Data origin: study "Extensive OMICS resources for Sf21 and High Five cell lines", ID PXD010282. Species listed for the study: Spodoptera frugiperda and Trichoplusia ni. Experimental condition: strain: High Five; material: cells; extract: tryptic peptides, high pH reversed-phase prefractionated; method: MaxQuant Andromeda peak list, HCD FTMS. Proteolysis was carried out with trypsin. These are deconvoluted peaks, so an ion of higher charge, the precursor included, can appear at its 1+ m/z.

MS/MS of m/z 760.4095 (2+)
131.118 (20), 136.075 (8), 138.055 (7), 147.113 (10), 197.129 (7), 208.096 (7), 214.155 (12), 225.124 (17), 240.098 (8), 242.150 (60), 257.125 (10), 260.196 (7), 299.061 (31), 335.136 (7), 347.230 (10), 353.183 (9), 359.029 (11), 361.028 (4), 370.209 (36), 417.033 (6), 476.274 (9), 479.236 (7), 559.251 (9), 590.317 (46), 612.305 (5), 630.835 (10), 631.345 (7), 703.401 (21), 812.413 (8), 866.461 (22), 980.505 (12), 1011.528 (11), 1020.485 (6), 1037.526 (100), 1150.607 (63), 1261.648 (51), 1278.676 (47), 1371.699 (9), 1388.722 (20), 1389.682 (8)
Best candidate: IQQLGNYINESIK, probability 99%
Mods: none
Calculated mass: 1518.8042 Da
Explained intensity: 77%
Bond coverage: 11 of 12
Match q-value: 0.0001
From protein: Leucine-rich PPR motif-containing protein, mitochondrial (LOC113497831, A0A7E5VYJ3)
Protein positions: 1089-1101
Measured neutral mass: 1518.804 Da
What each peak is: y1 at 147.11 | y2 at 260.20 | y3 at 347.23 | y4 at 476.27 | y5 at 590.32 | y6 at 703.40 | y7 at 866.46 | y8 at 980.51 | y9 at 1037.53 | y10 at 1150.61 | y11 at 1278.68 | b2 at 242.15 | b3 at 370.21 | y11-NH3 at 1261.65 | y11-H2O^2+ at 630.84 | y12-H2O at 1388.72 | b2-NH3 at 225.12 | b3-NH3 at 353.18 | a2 at 214.16 | int. QQ at 257.13 | int. GNY at 335.14 | immonium Y at 136.08